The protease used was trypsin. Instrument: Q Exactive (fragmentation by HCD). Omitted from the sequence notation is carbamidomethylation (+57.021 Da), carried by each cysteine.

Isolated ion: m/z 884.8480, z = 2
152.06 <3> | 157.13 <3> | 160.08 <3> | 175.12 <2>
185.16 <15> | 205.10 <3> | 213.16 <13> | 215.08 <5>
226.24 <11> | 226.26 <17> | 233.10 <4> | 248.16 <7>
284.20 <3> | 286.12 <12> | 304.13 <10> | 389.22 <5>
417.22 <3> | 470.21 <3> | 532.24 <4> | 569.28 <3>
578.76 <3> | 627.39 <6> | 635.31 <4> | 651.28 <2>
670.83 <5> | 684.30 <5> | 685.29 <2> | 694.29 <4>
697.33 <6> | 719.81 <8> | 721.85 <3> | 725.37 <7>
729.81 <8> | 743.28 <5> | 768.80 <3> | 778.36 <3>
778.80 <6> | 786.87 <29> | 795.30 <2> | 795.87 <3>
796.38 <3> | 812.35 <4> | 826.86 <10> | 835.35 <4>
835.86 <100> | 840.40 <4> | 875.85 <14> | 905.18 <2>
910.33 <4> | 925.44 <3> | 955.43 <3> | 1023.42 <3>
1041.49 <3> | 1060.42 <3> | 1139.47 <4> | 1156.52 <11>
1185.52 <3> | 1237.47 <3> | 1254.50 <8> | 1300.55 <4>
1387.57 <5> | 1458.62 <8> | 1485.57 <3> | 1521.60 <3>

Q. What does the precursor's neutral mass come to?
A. It comes to 1767.681 Da, via (m/z − 1.00728) × 2.

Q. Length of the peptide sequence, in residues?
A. Its length is 15 residues.

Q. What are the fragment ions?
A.
mz,ion
835.86,prec-H3PO4++
286.12,b(3)-H2O
304.13,b(3)
719.81,y(13)-H3PO4++
1254.50,y(11)-H3PO4
725.37,y(6)
627.39,y(6)-H3PO4
215.08,b(2)-H2O
684.30,y(12)-H3PO4++
389.22,a(4)
840.40,y(7)
233.10,b(2)
532.24,b(5)
1139.47,y(10)-H3PO4
205.10,a(2)
569.28,y(4)
417.22,b(4)
768.80,y(13)++
955.43,y(8)
470.21,y(3)

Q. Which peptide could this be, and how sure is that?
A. MTAIDS(+79.97)DDDGVVRS(+79.97)K (prob. 0.99)

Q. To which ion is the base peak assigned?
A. m/z 835.86 is labelled prec-H3PO4++, which refers to the whole peptide after loss of phosphoric acid.

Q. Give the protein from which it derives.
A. At1g70770 (F15H11.2, Q9S791), residues 82 to 96; number of other genes with the same peptide: 2.